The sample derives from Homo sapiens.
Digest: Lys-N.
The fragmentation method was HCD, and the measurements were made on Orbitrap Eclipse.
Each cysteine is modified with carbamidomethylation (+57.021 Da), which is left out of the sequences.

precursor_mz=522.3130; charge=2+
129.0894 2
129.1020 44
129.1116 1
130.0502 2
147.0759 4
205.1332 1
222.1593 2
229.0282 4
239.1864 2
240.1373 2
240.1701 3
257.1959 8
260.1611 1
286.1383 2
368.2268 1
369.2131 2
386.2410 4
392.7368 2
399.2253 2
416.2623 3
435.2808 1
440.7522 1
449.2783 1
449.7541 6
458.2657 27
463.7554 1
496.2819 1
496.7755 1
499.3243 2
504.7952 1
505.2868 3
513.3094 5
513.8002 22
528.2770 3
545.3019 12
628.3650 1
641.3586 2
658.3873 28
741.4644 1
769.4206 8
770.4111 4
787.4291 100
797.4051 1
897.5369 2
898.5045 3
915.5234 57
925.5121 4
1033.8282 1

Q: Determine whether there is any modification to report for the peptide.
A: No modification to report.

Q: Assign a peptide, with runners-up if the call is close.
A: KKEIERLQ 90%; else KKELERLQ 5%
I/L variants: identical fragment masses.

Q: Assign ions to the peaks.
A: 147.0759: y1; 260.1611: y2; 416.2623: y3; 545.3019: y4; 658.3873: y5; 787.4291: y6; 915.5234: y7; 458.2657: y7 2+; 257.1959: b2; 386.2410: b3; 499.3243: b4; 628.3650: b5; 392.7368: b6 2+; 449.2783: b7 2+; 130.0502: y1-NH3; 528.2770: y4-NH3; 641.3586: y5-NH3; 769.4206: y6-H2O; 898.5045: y7-NH3; 449.7541: y7-NH3 2+; 239.1864: b2-H2O; 240.1701: b2-NH3; 368.2268: b3-H2O; 369.2131: b3-NH3; 513.3094: precursor-H2O 2+; 513.8002: precursor-NH3 2+; 129.1116: Imm-R